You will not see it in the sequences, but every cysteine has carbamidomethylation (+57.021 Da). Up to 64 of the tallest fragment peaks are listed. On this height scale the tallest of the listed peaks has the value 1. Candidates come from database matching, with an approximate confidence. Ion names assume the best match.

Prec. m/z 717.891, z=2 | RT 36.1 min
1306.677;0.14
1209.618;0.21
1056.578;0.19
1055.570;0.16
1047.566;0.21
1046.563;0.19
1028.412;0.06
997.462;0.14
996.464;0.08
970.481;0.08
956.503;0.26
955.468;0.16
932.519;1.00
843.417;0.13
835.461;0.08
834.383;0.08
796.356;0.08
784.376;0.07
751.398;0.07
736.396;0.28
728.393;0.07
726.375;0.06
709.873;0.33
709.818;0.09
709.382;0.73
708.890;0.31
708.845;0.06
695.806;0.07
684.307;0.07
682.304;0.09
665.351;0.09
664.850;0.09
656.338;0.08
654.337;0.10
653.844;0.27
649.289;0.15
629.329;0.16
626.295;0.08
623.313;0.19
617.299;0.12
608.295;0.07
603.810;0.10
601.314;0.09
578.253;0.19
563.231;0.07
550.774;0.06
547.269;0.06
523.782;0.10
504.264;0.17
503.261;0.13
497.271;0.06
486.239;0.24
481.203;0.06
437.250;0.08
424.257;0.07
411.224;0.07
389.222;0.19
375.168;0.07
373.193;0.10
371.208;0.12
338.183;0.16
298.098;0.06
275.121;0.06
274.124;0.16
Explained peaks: 338.18 [y2 +YR], 437.25 [y3 +V], 623.31 [y5 +GE], 736.40 [y6 +I], 835.46 [y7 +V], 932.52 [y8 +P], 1046.56 [y9 +N], 523.78 [y9(2+)], 1209.62 [y10 +Y], 1306.68 [y11 +P], 653.84 [y11(2+)], 389.22 [b3 +KPY], 503.26 [b4 +N], 371.21 [b3-18], 486.24 [b4-17], 708.89 [precursor-18(2+)], 709.38 [precursor-17(2+)], 375.17 [internal PYN], 424.26 [internal NPVI], 1047.57 [y9 13C]
Top candidate: KPYNPVIGEVYR
Reliability: 90%
Also possible: KPYNPVLGEVYR [10%]
Formula: C67H103N17O18
Bonds covered: 9 of 11
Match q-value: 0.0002
Order not fixed by the main ion series: G8-E9, Y11-R12

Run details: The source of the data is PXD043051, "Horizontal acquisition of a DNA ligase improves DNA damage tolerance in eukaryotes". The sample was prepared from Adineta vaga. The sample was digested using trypsin. The mass spectrometer was timsTOF Pro.